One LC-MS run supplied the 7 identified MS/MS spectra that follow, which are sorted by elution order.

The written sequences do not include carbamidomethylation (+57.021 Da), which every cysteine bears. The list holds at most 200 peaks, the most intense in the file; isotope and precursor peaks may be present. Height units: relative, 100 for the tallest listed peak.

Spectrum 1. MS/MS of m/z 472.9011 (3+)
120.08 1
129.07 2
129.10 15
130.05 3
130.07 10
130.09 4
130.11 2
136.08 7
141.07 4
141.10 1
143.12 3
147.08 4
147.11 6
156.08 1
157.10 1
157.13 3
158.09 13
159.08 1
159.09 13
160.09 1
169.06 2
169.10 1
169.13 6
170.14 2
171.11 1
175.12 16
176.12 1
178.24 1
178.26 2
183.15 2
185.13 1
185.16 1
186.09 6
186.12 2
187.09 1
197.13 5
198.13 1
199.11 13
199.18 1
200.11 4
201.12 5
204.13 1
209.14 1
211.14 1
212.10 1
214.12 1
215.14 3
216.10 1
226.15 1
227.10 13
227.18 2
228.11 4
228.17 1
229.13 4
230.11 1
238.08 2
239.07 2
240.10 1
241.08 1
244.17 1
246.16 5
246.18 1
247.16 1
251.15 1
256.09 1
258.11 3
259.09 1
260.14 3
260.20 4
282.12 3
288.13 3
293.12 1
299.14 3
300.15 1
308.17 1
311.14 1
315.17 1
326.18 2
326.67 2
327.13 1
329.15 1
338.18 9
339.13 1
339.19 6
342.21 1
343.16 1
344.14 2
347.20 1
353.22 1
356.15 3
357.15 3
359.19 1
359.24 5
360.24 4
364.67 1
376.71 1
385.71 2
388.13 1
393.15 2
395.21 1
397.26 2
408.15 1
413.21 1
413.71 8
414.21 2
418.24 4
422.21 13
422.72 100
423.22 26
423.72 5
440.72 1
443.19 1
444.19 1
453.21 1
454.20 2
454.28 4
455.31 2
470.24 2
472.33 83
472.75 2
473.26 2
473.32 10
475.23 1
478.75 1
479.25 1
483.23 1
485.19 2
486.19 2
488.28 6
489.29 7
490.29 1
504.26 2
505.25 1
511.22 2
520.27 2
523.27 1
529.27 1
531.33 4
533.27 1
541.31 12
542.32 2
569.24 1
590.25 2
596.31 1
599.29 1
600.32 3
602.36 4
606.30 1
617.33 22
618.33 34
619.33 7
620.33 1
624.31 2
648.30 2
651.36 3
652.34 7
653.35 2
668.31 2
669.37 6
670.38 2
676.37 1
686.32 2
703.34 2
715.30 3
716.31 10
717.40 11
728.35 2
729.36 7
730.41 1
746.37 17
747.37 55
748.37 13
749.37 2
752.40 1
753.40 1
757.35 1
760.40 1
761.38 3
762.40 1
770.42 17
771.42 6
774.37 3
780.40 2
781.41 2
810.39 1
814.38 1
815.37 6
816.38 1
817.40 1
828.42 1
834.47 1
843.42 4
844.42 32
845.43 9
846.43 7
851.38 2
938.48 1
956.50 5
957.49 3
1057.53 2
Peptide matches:
1) NASSTWTQSGHLK [99%]
Molecular formula: C60H93N19O21
Error: +1.5 ppm
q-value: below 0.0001
Interpreted peaks: 147.11 is y1 | 260.20 is y2 | 397.26 is y3 | 454.28 is y4 | 541.31 is y5 | 669.37 is y6 | 770.42 is y7 | 385.71 is y7^2 | 956.50 is y8 | 478.75 is y8^2 | 529.27 is y9^2 | 186.09 is b2 | 129.10 is y1-18 | 130.09 is y1-17 | 651.36 is y6-18 | 652.34 is y6-17 | 326.67 is y6-17^2 | 752.40 is y7-18 | 376.71 is y7-18^2 | 938.48 is y8-18 | 470.24 is y8-17^2 | 520.27 is y9-18^2 | 169.06 is b2-17 | 256.09 is b3-17 | 443.19 is b5-18 | 158.09 is a2 | 159.09 is immonium W | 160.09 is immonium W isotope | 479.25 is y8^2 isotope | 542.32 is y5 isotope | 653.35 is y6-17 isotope | 670.38 is y6 isotope | 753.40 is y7-18 isotope | 771.42 is y7 isotope | 957.49 is y8 isotope
Apparently also in the isolation window: VPEEEIAR (2+, m/z 471.75): 175.12 is y1 | 197.13 is b2 | 246.16 is y2 | 359.24 is y3 | 488.28 is y4 | 617.33 is y5 | 746.37 is y6 | 843.42 is y7

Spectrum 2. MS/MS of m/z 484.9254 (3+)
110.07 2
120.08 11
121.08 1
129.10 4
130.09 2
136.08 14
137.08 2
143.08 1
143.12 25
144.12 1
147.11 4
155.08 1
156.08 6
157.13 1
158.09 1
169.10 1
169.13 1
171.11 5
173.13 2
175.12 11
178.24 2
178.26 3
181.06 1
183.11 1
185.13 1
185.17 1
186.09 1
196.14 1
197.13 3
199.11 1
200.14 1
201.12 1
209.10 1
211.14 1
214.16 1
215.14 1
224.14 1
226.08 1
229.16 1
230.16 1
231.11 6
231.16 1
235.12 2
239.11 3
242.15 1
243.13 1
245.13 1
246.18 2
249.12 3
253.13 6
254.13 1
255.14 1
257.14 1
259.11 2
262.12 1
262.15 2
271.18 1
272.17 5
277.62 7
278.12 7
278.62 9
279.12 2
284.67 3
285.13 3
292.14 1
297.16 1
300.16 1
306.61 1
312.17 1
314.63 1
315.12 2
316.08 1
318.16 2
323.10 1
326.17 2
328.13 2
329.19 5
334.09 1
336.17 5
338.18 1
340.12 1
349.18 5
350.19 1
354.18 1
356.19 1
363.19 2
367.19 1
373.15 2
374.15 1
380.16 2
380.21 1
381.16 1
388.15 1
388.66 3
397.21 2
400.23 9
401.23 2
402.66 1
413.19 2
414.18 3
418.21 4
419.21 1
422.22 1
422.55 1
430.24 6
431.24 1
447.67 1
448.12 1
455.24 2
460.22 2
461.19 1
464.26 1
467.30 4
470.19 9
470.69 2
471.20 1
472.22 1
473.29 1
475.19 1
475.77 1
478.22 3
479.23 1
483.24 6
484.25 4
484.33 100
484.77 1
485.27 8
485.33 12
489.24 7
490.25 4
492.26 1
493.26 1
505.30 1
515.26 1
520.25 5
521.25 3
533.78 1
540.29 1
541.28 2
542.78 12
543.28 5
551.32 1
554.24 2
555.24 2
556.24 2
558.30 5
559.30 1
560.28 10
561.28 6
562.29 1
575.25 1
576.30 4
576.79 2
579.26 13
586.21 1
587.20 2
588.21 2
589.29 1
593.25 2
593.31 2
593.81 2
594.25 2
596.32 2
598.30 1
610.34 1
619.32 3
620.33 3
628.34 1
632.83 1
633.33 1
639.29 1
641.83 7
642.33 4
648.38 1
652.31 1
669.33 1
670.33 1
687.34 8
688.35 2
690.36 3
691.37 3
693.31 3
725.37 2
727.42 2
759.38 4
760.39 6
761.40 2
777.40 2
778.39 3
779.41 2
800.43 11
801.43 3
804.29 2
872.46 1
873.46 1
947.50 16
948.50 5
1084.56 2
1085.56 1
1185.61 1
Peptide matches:
1) GIPTHFIEQTGPR [99%]
Molecular formula: C65H101N19O19
Error: +1.6 ppm
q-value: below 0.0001
Interpreted peaks: 175.12 is y1 | 272.17 is y2 | 329.19 is y3 | 430.24 is y4 | 558.30 is y5 | 687.34 is y6 | 800.43 is y7 | 947.50 is y8 | 1084.56 is y9 | 542.78 is y9^2 | 1185.61 is y10 | 593.31 is y10^2 | 641.83 is y11^2 | 171.11 is b2 | 158.09 is y1-17 | 312.17 is y3-17 | 540.29 is y5-18 | 541.28 is y5-17 | 669.33 is y6-18 | 533.78 is y9-18^2 | 632.83 is y11-18^2 | 143.12 is a2 | 318.16 is internal-PTH-18 | 336.17 is internal-PTH | 483.24 is internal-PTHF | 596.32 is internal-PTHFI | 110.07 is immonium H | 120.08 is immonium F | 121.08 is immonium F isotope | 144.12 is a2 isotope | 431.24 is y4 isotope | 543.28 is y9^2 isotope | 559.30 is y5 isotope | 593.81 is y10^2 isotope | 633.33 is y11-18^2 isotope | 642.33 is y11^2 isotope | 688.35 is y6 isotope | 801.43 is y7 isotope | 948.50 is y8 isotope | 1085.56 is y9 isotope

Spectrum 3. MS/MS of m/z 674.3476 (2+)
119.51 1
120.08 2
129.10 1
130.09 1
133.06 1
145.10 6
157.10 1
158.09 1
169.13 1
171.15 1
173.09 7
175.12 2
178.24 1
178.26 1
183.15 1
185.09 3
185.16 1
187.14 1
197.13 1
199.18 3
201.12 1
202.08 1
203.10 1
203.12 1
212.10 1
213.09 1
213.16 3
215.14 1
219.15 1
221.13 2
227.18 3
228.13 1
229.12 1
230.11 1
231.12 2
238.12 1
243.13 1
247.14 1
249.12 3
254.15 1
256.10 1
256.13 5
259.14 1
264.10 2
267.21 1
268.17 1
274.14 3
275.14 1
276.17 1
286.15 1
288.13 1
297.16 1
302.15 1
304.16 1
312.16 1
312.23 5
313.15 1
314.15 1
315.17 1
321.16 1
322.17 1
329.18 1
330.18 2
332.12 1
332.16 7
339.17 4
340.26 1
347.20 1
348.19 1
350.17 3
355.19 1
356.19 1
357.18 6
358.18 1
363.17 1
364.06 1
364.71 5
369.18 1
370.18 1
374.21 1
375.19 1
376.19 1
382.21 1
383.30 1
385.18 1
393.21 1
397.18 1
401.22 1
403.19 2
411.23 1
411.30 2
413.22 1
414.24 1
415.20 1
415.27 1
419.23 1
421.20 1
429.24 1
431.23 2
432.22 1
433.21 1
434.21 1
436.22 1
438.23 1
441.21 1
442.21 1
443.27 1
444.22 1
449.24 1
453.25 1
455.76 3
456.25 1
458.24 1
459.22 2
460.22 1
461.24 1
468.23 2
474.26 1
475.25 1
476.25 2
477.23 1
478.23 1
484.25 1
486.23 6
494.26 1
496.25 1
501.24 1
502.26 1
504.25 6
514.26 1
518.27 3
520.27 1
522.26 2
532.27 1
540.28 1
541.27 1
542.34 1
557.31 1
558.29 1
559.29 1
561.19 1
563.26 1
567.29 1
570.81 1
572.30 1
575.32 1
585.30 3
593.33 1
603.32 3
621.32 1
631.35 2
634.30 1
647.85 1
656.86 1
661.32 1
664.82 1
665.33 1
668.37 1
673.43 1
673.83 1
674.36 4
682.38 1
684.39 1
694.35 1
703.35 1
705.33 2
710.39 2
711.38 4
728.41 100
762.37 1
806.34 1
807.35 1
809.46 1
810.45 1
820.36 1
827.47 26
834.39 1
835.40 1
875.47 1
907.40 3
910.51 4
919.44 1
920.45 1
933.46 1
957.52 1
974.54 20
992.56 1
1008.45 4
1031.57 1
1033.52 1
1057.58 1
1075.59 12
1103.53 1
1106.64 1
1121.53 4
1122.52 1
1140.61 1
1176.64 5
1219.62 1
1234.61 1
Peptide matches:
1) ILLTSDAAEMQR [90%]
Molecular formula: C56H98N16O20S
Error: -4.3 ppm
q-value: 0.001
Interpreted peaks: 175.12 is y1 | 563.26 is y4 | 634.30 is y5 | 705.33 is y6 | 820.36 is y7 | 907.40 is y8 | 1008.45 is y9 | 1121.53 is y10 | 1234.61 is y11 | 227.18 is b2 | 340.26 is b3 | 158.09 is y1-17 | 286.15 is y2-17 | 1103.53 is y10-18 | 199.18 is a2
Apparently also in the isolation window: TATTFVPLGNATR (2+, m/z 674.86): 173.09 is b2 | 274.14 is b3 | 276.17 is y2 | 347.20 is y3 | 518.27 is y5 | 522.26 is b5 | 621.32 is b6 | 631.35 is y6 | 728.41 is y7 | 827.47 is y8 | 974.54 is y9 | 1075.59 is y10 | 1176.64 is y11

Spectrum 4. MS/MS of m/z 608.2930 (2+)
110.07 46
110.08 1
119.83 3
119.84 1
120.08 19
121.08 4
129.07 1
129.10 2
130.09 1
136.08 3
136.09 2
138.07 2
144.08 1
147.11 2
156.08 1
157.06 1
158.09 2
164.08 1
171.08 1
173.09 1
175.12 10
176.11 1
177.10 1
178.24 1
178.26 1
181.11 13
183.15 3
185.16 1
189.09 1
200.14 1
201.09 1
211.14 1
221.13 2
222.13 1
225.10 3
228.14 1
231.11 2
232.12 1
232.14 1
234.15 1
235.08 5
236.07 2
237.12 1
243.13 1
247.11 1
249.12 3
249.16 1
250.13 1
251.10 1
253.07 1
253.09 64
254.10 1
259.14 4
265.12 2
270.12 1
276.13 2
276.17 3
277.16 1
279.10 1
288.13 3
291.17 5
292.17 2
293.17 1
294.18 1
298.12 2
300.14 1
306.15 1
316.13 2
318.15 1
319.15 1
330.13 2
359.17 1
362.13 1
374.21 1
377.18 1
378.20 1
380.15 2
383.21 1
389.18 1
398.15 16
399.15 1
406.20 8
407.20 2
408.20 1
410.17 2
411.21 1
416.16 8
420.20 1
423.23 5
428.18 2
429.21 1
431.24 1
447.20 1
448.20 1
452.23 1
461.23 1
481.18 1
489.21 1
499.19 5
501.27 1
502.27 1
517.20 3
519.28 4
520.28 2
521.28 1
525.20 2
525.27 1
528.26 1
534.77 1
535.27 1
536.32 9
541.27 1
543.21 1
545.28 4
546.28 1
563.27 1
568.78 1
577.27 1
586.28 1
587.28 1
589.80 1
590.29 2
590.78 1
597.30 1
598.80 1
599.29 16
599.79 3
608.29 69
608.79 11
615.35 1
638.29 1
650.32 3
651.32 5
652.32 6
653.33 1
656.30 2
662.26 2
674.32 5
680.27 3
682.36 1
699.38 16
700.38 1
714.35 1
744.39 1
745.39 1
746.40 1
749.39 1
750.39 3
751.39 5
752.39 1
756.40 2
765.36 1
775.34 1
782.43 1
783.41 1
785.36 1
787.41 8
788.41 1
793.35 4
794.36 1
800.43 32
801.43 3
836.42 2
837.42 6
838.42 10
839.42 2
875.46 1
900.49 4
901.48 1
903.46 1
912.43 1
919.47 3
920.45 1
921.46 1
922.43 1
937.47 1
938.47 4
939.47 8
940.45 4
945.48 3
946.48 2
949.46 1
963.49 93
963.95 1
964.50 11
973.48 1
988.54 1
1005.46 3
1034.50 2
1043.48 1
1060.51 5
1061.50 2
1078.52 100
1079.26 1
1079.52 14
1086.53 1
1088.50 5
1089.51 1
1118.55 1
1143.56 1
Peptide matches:
1) HDYTYLFTR [99%]
Molecular formula: C57H78N14O16
Error: -0.5 ppm
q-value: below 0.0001
Interpreted peaks: 175.12 is y1 | 276.17 is y2 | 423.23 is y3 | 536.32 is y4 | 699.38 is y5 | 800.43 is y6 | 963.49 is y7 | 1078.52 is y8 | 253.09 is b2 | 416.16 is b3 | 517.20 is b4 | 680.27 is b5 | 793.35 is b6 | 158.09 is y1-17 | 259.14 is y2-17 | 682.36 is y5-17 | 782.43 is y6-18 | 783.41 is y6-17 | 945.48 is y7-18 | 1060.51 is y8-18 | 1061.50 is y8-17 | 235.08 is b2-18 | 398.15 is b3-18 | 499.19 is b4-18 | 662.26 is b5-18 | 775.34 is b6-18 | 225.10 is a2 | 489.21 is a4 | 765.36 is a6 | 599.29 is precursor-18^2 | 608.29 is precursor^2 | 221.13 is internal-FT-28 | 231.11 is internal-FT-18 | 237.12 is internal-YT-28 | 247.11 is internal-YT-18 | 249.12 is internal-FT | 251.10 is internal-DY-28 | 265.12 is internal-YT | 279.10 is internal-DY | 378.20 is internal-TYL | 380.15 is internal-DYT | 428.18 is internal-YTY | 525.27 is internal-TYLF | 543.21 is internal-DYTY | 110.07 is immonium H | 120.08 is immonium F | 136.08 is immonium Y | 121.08 is immonium F isotope | 222.13 is internal-FT-28 isotope | 232.12 is internal-FT-18 isotope | 250.13 is internal-FT isotope | 254.10 is b2 isotope | 399.15 is b3-18 isotope | 599.79 is precursor-18^2 isotope | 608.79 is precursor^2 isotope | 700.38 is y5 isotope | 794.36 is b6 isotope | 801.43 is y6 isotope | 946.48 is y7-18 isotope | 964.50 is y7 isotope | 1079.52 is y8 isotope
Apparently also in the isolation window: AGFTSVMIDGSK (2+, m/z 606.80): 129.07 is b2 | 147.11 is y1 | 234.15 is y2 | 276.13 is b3 | 291.17 is y3 | 377.18 is b4 | 650.32 is y6 | 836.42 is y8 | 922.43 is b9 | 937.47 is y9

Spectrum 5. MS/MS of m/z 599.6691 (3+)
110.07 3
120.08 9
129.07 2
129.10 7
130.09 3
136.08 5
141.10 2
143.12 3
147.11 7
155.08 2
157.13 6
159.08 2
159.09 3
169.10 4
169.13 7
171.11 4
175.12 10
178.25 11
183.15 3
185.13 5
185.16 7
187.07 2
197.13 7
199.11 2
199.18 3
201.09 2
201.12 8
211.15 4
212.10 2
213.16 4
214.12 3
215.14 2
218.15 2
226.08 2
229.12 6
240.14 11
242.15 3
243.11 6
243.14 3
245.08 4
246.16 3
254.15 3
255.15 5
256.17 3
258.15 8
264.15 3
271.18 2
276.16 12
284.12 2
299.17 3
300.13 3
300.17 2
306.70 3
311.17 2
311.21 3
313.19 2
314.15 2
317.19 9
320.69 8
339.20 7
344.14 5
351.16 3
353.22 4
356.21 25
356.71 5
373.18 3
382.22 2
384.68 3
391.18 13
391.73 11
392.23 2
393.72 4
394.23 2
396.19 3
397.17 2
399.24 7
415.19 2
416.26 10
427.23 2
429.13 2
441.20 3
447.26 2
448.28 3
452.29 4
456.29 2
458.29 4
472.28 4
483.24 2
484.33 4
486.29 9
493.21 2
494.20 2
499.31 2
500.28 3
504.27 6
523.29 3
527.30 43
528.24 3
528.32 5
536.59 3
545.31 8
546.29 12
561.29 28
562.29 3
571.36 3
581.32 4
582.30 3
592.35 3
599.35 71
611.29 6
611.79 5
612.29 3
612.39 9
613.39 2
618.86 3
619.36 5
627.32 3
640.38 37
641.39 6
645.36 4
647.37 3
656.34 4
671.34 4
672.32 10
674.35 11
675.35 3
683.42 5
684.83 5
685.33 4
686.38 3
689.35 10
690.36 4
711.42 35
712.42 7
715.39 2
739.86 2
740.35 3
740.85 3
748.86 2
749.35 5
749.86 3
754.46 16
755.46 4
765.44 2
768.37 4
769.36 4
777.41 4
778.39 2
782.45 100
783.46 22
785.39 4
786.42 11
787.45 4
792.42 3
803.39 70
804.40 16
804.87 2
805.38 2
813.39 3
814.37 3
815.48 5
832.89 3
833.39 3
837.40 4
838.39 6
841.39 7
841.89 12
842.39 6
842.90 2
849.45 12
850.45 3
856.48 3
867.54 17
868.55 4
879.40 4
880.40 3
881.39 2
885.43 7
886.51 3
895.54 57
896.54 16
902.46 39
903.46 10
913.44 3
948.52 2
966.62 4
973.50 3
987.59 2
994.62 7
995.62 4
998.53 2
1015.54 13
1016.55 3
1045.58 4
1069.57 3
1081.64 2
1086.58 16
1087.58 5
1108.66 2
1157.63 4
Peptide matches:
1) RLEQIAALVNQGLDEK [99%]
Molecular formula: C77H133N23O26
Error: +3.5 ppm
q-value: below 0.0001
Interpreted peaks: 147.11 is y1 | 276.16 is y2 | 391.18 is y3 | 504.27 is y4 | 561.29 is y5 | 689.35 is y6 | 803.39 is y7 | 902.46 is y8 | 1015.54 is y9 | 1086.58 is y10 | 399.24 is b3 | 527.30 is b4 | 264.15 is b4^2 | 640.38 is b5 | 320.69 is b5^2 | 711.42 is b6 | 356.21 is b6^2 | 782.45 is b7 | 391.73 is b7^2 | 895.54 is b8 | 448.28 is b8^2 | 1108.66 is b10 | 618.86 is b11^2 | 647.37 is b12^2 | 129.10 is y1-18 | 130.09 is y1-17 | 258.15 is y2-18 | 373.18 is y3-18 | 672.32 is y6-17 | 885.43 is y8-17 | 255.15 is b4-18^2 | 683.42 is a6 | 754.46 is a7 | 867.54 is a8 | 143.12 is internal-GL-28 | 157.13 is internal-IA-28 | 171.11 is internal-GL | 185.13 is internal-IA | 185.16 is internal-LV-28 | 201.12 is internal-LD-28 | 213.16 is internal-LV | 214.12 is internal-VN | 215.14 is internal-LE-28 | 229.12 is internal-LD | 242.15 is internal-QI | 243.11 is internal-NQ | 243.14 is internal-LE | 245.08 is internal-DE | 256.17 is internal-IAA | 300.13 is internal-NQG | 415.19 is internal-GLDE | 356.71 is b6^2 isotope | 392.23 is b7^2 isotope | 562.29 is y5 isotope | 641.39 is b5 isotope | 690.36 is y6 isotope | 712.42 is b6 isotope | 755.46 is a7 isotope | 783.46 is b7 isotope | 804.40 is y7 isotope | 868.55 is a8 isotope | 896.54 is b8 isotope | 903.46 is y8 isotope | 1016.55 is y9 isotope | 1087.58 is y10 isotope

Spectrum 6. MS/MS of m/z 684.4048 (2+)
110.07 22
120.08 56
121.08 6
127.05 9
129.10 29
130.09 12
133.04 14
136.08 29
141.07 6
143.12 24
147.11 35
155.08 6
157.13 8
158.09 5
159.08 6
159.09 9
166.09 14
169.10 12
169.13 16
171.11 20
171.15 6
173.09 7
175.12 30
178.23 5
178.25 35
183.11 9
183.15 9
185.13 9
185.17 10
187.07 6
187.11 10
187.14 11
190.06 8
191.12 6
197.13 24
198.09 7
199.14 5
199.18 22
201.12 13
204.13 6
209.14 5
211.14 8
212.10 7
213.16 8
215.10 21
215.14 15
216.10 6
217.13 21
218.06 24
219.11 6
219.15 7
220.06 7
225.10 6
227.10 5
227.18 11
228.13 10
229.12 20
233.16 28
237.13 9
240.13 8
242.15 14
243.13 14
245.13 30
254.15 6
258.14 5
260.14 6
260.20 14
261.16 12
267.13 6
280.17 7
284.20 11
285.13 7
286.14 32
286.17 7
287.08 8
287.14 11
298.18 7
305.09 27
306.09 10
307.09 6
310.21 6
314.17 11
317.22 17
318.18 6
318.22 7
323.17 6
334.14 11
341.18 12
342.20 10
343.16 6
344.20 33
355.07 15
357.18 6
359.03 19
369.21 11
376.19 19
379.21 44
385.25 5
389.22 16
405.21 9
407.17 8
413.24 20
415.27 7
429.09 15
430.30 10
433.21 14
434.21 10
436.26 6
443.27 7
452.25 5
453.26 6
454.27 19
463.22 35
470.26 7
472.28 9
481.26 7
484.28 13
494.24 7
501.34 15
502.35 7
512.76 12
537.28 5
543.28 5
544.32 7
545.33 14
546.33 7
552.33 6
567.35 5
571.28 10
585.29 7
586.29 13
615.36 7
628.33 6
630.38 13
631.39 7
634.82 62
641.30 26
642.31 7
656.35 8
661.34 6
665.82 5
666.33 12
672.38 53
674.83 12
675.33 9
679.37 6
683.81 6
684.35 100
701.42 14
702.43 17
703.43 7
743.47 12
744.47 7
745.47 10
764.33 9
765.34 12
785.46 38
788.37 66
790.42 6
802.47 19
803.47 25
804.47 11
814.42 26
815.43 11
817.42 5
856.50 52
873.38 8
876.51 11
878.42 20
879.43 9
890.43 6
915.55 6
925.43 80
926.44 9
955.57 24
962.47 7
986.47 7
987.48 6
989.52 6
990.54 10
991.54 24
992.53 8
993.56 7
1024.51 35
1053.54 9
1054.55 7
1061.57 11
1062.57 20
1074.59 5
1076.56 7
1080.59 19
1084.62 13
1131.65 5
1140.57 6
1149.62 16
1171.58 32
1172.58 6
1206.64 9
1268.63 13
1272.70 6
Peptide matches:
1) VALEVAIGAAIGGAR [90%]
Molecular formula: C60H106N18O18
Error: +1.3 ppm
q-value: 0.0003
Interpreted peaks: 175.12 is y1 | 544.32 is y6 | 615.36 is y7 | 672.38 is y8 | 785.46 is y9 | 856.50 is y10 | 955.57 is y11 | 1084.62 is y12 | 171.11 is b2 | 284.20 is b3 | 413.24 is b4 | 158.09 is y1-17 | 143.12 is a2
Apparently also in the isolation window: CGSADMLEALGIK (2+, m/z 682.83): 147.11 is y1 | 218.06 is b2 | 260.20 is y2 | 305.09 is b3 | 317.22 is y3 | 430.30 is y4 | 501.34 is y5 | 630.38 is y6 | 743.47 is y7

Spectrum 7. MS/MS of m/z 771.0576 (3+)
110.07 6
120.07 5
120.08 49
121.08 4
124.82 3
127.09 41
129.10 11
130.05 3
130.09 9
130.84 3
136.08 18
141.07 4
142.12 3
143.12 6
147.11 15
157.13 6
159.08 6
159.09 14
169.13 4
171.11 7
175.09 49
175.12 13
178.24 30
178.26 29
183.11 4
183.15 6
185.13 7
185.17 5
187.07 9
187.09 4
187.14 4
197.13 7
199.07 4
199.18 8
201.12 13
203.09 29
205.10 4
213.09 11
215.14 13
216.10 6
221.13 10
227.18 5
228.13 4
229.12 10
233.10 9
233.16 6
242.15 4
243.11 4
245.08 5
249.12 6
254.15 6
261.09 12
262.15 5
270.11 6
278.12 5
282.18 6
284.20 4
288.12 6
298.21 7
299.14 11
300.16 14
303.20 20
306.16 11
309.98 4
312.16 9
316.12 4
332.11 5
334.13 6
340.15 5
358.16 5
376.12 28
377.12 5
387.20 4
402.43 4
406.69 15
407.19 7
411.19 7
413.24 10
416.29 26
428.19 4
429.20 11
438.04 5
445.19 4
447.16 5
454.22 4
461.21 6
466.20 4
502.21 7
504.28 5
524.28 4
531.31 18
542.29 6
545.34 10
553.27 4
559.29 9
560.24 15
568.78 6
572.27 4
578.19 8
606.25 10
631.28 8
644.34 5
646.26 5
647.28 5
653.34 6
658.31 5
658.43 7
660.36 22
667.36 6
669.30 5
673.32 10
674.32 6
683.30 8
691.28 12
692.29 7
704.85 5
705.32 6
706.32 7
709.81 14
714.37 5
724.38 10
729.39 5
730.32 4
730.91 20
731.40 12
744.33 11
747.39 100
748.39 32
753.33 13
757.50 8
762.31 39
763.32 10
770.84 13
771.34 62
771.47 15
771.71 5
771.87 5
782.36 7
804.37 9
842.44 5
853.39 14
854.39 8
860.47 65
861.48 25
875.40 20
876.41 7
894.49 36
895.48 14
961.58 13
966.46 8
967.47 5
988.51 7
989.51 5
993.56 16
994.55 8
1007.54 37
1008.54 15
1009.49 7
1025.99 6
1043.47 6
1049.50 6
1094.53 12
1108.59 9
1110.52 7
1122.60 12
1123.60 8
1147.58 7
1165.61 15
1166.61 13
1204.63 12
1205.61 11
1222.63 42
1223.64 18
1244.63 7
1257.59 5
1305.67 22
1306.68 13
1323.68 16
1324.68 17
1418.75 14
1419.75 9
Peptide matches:
1) AMMEDIAILTGGTFLSEDLGVK [99%]
Molecular formula: C101H167N23O34S2
Error: +1.0 ppm
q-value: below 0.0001
Interpreted peaks: 147.11 is y1 | 303.20 is y3 | 416.29 is y4 | 531.31 is y5 | 660.36 is y6 | 747.39 is y7 | 860.47 is y8 | 1007.54 is y9 | 504.28 is y9^2 | 1108.59 is y10 | 1165.61 is y11 | 1222.63 is y12 | 1323.68 is y13 | 203.09 is b2 | 334.13 is b3 | 578.19 is b5 | 691.28 is b6 | 762.31 is b7 | 875.40 is b8 | 129.10 is y1-18 | 130.09 is y1-17 | 1204.63 is y12-18 | 1205.61 is y12-17 | 1305.67 is y13-18 | 653.34 is y13-18^2 | 1418.75 is y14-18 | 316.12 is b3-18 | 175.09 is a2 | 141.07 is internal-TG-18 | 143.12 is internal-LG-28 | 157.13 is internal-IA-28 | 159.08 is internal-TG | 171.11 is internal-LG | 185.13 is internal-IA | 187.14 is internal-LT-28 | 197.13 is internal-LT-18 | 199.18 is internal-IL-28 | 201.12 is internal-LS | 215.14 is internal-LT | 216.10 is internal-TGG | 221.13 is internal-TF-28 | 227.18 is internal-IL | 229.12 is internal-DI | 233.10 is internal-ME-28 | 245.08 is internal-ED | 249.12 is internal-TF | 261.09 is internal-ME | 298.21 is internal-IAI | 300.16 is internal-DIA | 332.11 is internal-SED | 340.15 is internal-EDI-18 | 358.16 is internal-EDI | 376.12 is internal-MED | 413.24 is internal-DIAI | 429.20 is internal-EDIA | 120.08 is immonium F | 121.08 is immonium F isotope | 377.12 is internal-MED isotope | 748.39 is y7 isotope | 763.32 is b7 isotope | 861.48 is y8 isotope | 876.41 is b8 isotope | 1008.54 is y9 isotope | 1166.61 is y11 isotope | 1223.64 is y12 isotope | 1306.68 is y13-18 isotope | 1324.68 is y13 isotope | 1419.75 is y14-18 isotope

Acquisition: Derived from Moorella thermoacetica ATCC 39073. Peptides were produced with trypsin as the protease. The peptide ions were fragmented by HCD; the mass spectrometer was Orbitrap Fusion Lumos.